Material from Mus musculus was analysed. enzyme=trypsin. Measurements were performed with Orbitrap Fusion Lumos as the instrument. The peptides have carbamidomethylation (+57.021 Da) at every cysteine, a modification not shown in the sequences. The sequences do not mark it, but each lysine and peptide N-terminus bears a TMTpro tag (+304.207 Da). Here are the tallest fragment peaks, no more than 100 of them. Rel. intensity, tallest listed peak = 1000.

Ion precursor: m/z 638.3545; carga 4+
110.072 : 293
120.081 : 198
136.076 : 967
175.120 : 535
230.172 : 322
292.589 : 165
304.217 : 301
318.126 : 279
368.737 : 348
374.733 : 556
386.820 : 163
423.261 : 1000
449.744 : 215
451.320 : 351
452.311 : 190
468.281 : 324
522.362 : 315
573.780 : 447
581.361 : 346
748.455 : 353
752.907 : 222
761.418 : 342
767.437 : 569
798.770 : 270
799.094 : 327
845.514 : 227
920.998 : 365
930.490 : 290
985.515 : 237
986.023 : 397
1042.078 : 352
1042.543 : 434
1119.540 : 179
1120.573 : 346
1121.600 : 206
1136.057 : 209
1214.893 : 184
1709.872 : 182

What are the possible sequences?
{"YLEGYVATLNRDDEKR": "secure"}

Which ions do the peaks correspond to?
136.076 imm(Y)
767.437 b4
175.120 y1
986.023 y14++ M+1
920.998 y13++
1042.078 y15++
368.737 y3++
581.361 b2
761.418 y10++
468.281 b1
304.217 y2++
930.490 b5
985.515 y14++
752.907 y10-NH3++

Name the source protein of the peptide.
cGMP-dependent protein kinase 2 (Prkg2, Q61410), residues 400 to 415.

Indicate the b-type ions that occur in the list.
b1, b2, b4 and b5.